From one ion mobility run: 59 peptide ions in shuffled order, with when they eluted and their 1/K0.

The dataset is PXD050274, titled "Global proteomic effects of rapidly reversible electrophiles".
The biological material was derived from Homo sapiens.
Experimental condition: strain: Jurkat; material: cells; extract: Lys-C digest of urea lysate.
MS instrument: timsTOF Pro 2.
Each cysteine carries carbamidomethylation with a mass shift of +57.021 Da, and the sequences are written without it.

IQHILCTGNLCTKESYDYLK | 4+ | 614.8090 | 30.0 min | 0.929
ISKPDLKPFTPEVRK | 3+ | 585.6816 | 24.6 min | 0.869
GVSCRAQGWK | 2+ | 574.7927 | 16.4 min | 0.887
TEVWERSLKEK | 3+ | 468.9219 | 21.4 min | 0.756
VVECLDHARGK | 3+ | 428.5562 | 15.0 min | 0.712
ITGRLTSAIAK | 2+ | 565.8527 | 21.0 min | 0.932
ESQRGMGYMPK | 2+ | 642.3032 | 19.5 min | 0.952
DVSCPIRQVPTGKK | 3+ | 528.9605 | 19.8 min | 0.816
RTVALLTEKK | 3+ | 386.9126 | 17.8 min | 0.725
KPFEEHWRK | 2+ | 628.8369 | 16.0 min | 0.919
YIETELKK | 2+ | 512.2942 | 18.5 min | 0.867
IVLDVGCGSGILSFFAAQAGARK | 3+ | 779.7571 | 47.7 min | 1.057
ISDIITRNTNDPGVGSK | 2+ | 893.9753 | 23.4 min | 1.123
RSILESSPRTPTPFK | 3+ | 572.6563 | 25.8 min | 0.891
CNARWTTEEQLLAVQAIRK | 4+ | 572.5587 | 32.2 min | 0.855
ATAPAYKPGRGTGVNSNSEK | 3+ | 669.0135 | 15.3 min | 0.869
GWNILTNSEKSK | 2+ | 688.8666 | 27.8 min | 1.025
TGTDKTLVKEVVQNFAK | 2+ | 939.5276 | 33.2 min | 1.188
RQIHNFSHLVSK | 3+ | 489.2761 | 17.5 min | 0.808
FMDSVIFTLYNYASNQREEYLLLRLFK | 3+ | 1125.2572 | 55.9 min | 1.196
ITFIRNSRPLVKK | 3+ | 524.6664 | 20.5 min | 0.826
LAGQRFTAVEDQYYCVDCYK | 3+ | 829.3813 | 31.5 min | 0.948
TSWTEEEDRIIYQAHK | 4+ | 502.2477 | 29.9 min | 0.751
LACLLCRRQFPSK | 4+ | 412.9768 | 24.7 min | 0.733
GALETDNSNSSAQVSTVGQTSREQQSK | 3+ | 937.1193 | 20.1 min | 1.012
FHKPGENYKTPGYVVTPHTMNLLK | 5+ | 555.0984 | 27.9 min | 0.906
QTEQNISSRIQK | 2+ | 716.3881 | 17.3 min | 0.994
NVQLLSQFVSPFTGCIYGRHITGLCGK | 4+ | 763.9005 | 43.7 min | 0.984
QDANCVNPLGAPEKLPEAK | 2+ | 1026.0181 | 28.3 min | 1.186
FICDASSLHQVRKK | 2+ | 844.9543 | 18.6 min | 1.073
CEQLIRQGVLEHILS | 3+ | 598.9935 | 37.5 min | 0.854
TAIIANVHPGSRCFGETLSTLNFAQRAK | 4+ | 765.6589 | 34.0 min | 1.022
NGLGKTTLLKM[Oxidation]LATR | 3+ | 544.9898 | 13.7 min | 0.814
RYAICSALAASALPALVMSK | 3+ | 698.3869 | 42.6 min | 1.040
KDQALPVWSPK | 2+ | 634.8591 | 27.7 min | 0.970
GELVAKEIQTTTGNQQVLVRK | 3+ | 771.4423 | 26.5 min | 1.012
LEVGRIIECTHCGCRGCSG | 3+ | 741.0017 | 25.3 min | 0.935
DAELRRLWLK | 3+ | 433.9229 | 29.5 min | 0.722
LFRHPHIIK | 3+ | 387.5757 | 17.7 min | 0.742
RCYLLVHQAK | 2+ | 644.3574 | 19.0 min | 0.950
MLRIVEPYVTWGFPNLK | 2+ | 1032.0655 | 44.8 min | 1.214
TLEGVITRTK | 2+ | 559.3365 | 22.5 min | 0.916
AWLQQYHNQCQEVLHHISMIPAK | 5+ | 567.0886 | 34.5 min | 0.853
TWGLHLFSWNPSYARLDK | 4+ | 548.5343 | 41.2 min | 0.873
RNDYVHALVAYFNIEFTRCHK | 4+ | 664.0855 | 42.3 min | 0.881
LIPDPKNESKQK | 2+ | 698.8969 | 15.8 min | 0.996
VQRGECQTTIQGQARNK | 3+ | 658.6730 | 13.4 min | 0.891
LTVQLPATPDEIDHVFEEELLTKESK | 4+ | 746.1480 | 45.2 min | 0.956
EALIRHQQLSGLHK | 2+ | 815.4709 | 19.3 min | 1.073
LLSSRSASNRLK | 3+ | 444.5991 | 15.4 min | 0.790
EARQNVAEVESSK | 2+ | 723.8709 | 15.3 min | 0.956
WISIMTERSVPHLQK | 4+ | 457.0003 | 31.4 min | 0.812
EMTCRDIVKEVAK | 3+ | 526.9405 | 24.0 min | 0.816
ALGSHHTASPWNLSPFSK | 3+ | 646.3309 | 31.6 min | 0.865
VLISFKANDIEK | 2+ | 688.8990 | 29.9 min | 1.026
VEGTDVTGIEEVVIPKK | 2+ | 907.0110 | 33.7 min | 1.129
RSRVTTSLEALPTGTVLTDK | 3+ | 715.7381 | 30.0 min | 0.916
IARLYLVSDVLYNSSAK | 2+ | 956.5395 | 38.4 min | 1.167
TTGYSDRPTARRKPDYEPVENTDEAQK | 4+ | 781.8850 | 17.4 min | 0.959